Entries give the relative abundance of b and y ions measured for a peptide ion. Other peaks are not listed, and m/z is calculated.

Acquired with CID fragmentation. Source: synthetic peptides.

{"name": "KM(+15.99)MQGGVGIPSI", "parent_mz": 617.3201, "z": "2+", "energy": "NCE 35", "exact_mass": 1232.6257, "peak_list": {"219.134": [25, "y2"], "276.138": [2, "b2"], "316.187": [580, "y3"], "325.143": [1, "b6++"], "403.188": [2, "b8++"], "407.178": [7, "b3"], "429.271": [9, "y4"], "459.730": [21, "b9++"], "486.292": [23, "y5"], "508.257": [15, "b10++"], "535.237": [13, "b4"], "551.773": [36, "b11++"], "585.361": [18, "y6"], "592.258": [4, "b5"], "642.382": [4, "y7"], "649.280": [8, "b6"], "699.404": [12, "y8"], "748.348": [62, "b7"], "805.370": [13, "b8"], "827.462": [6, "y9"], "918.454": [999, "b9"], "958.503": [5, "y10"], "1015.506": [1, "b10"], "1102.538": [4, "b11"], "1105.538": [1, "y11"]}}

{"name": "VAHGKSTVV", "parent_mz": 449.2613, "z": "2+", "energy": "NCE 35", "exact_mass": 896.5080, "peak_list": {"171.113": [12, "b2"], "183.100": [4, "b4++"], "217.155": [21, "y2"], "247.148": [1, "b5++"], "267.168": [1, "y5++"], "295.679": [1, "y6++"], "308.172": [86, "b3"], "341.188": [10, "b7++"], "364.208": [999, "y7++"], "390.722": [188, "b8++"], "399.727": [209, "y8++"], "405.234": [17, "y4"], "493.288": [13, "b5"], "533.329": [7, "y5"], "580.320": [6, "b6"], "590.351": [151, "y6"], "681.368": [23, "b7"], "727.410": [39, "y7"], "780.436": [26, "b8"], "798.447": [5, "y8"]}}

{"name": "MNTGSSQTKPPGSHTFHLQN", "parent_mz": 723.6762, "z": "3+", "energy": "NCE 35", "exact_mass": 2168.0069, "peak_list": {"246.091": [78, "b2"], "256.135": [9, "y4++"], "261.119": [43, "y2"], "347.138": [55, "b3"], "374.203": [49, "y3"], "380.193": [16, "y6++"], "404.160": [18, "b4"], "468.216": [17, "b9++"], "491.192": [29, "b5"], "492.238": [27, "y8++"], "511.262": [86, "y4"], "516.743": [13, "b10++"], "565.269": [44, "b11++"], "569.275": [50, "y10++"], "578.224": [64, "b6"], "593.780": [13, "b12++"], "617.802": [383, "y11++"], "658.331": [106, "y5"], "681.849": [160, "y12++"], "705.825": [394, "b14++"], "706.282": [999, "b7"], "732.373": [47, "y13++"], "756.349": [32, "b15++"], "759.378": [50, "y6"], "796.402": [72, "y14++"], "807.330": [69, "b8"], "829.883": [21, "b16++"], "839.918": [173, "y15++"], "883.434": [151, "y16++"], "896.437": [68, "y7"], "898.413": [207, "b17++"], "911.945": [473, "y17++"], "935.425": [91, "b9"], "954.955": [288, "b18++"], "983.469": [21, "y8"], "1019.490": [217, "y19++"], "1032.478": [10, "b10"], "1040.491": [15, "y9"], "1129.531": [12, "b11"], "1137.544": [34, "y10"], "1186.552": [8, "b12"], "1234.596": [92, "y11"], "1273.584": [10, "b13"], "1511.691": [1, "b15"], "1658.759": [1, "b16"]}}

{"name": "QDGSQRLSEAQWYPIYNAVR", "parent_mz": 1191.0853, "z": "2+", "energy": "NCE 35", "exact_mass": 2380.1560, "peak_list": {"345.224": [17, "y3"], "459.267": [81, "y4"], "600.784": [65, "b11++"], "622.331": [133, "y5"], "655.338": [128, "y10++"], "672.306": [89, "b6"], "735.415": [48, "y6"], "755.378": [62, "y12++"], "775.355": [50, "b13++"], "785.390": [72, "b7"], "798.894": [34, "y13++"], "832.468": [868, "y7"], "872.422": [43, "b8"], "933.487": [185, "y15++"], "961.955": [145, "b16++"], "995.531": [505, "y8"], "997.516": [181, "y16++"], "1001.465": [534, "b9"], "1054.495": [207, "b18++"], "1072.502": [230, "b10"], "1104.029": [71, "b19++"], "1127.056": [286, "y19++"], "1200.560": [118, "b11"], "1309.669": [119, "y10"], "1380.706": [999, "y11"], "1386.640": [111, "b12"], "1509.749": [115, "y12"], "1549.703": [340, "b13"], "1596.781": [305, "y13"], "1646.756": [9, "b14"], "1709.865": [238, "y14"], "1759.840": [90, "b15"], "1865.966": [36, "y15"], "1922.903": [33, "b16"]}}